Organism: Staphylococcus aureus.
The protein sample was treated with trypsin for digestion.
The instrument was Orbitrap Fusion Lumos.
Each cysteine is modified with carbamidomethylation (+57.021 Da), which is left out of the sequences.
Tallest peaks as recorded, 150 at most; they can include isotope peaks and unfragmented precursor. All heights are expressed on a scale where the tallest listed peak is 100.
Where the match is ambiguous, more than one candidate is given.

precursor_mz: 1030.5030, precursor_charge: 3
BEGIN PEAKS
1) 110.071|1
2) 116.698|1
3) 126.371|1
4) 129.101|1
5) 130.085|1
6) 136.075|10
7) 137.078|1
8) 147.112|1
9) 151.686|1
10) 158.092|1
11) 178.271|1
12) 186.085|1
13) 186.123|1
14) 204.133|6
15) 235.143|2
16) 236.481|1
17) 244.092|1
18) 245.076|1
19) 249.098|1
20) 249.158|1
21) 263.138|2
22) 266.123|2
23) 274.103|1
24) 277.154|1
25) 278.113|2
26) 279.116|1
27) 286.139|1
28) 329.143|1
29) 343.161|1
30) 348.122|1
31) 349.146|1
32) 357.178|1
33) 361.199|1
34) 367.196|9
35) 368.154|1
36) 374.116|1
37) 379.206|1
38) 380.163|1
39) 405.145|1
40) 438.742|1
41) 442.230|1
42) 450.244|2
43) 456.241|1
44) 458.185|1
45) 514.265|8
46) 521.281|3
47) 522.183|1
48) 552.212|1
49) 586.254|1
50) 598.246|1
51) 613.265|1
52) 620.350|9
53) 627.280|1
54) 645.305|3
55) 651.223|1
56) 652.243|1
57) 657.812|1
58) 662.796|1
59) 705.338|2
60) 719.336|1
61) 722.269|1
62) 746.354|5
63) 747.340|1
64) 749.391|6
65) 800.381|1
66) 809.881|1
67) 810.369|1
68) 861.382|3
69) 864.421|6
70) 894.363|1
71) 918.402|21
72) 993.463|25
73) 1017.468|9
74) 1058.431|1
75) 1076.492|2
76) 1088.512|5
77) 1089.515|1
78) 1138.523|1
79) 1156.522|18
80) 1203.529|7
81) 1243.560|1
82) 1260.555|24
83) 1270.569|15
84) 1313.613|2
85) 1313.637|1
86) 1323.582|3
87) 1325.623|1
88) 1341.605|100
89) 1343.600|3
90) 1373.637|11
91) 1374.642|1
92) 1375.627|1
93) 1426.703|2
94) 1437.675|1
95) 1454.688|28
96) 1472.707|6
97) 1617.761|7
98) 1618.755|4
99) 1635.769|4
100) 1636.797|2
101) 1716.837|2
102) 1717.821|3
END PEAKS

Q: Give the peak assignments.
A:
* 147.11 = y1
* 204.13 = y2
* 367.20 = y3
* 514.27 = y4
* 645.31 = y5
* 746.35 = y6
* 861.38 = y7
* 918.40 = y8
* 1017.47 = y9
* 1088.51 = y10
* 1203.53 = y11
* 1260.56 = y12
* 1373.64 = y13
* 1472.71 = y14
* 1635.77 = y15
* 266.12 = b2
* 379.21 = b3
* 450.24 = b4
* 521.28 = b5
* 620.35 = b6
* 749.39 = b7
* 864.42 = b8
* 993.46 = b9
* 1156.52 = b10
* 1270.57 = b11
* 1341.61 = b12
* 1454.69 = b13
* 1617.76 = b14
* 129.10 = y1-H2O
* 130.09 = y1-NH3
* 186.12 = y2-H2O
* 809.88 = y15-NH3^2
* 249.10 = b2-NH3
* 361.20 = b3-H2O
* 1138.52 = b10-H2O
* 627.28 = b11-NH3^2
* 1323.58 = b12-H2O
* 662.80 = b12-NH3^2
* 1437.68 = b13-NH3
* 719.34 = b13-NH3^2
* 800.38 = b14-H2O^2
* 1313.61 = a12
* 1426.70 = a13
* 158.09 = internal NA-CO
* 186.09 = internal NA
* 235.14 = internal YV-CO
* 244.09 = internal GDA
* 245.08 = internal ED
* 249.16 = internal IY-CO
* 263.14 = internal YV
* 274.10 = internal GDT
* 277.15 = internal IY
* 278.11 = internal YN
* 279.12 = internal MF
* 286.14 = internal IGD
* 343.16 = internal GDAV
* 348.12 = internal DTM
* 357.18 = internal IGDA
* 374.12 = internal EDE
* 380.16 = internal TMF
* 405.15 = internal GDTM
* 522.18 = internal DEYN
* 110.07 = immonium H
* 136.08 = immonium Y
* 137.08 = immonium Y 13C
* 1089.52 = y10 13C
* 1374.64 = y13 13C
* 1618.76 = b14 13C

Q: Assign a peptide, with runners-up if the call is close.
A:
#1 HQLAAVEDEYNAIYVIGDAVGDTMFYGK, 0.90

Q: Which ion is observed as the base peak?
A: The ion b12 gives the peak at m/z 1341.605; it corresponds to the first 12 residues (HQLAAVEDEYNA), charge 1+.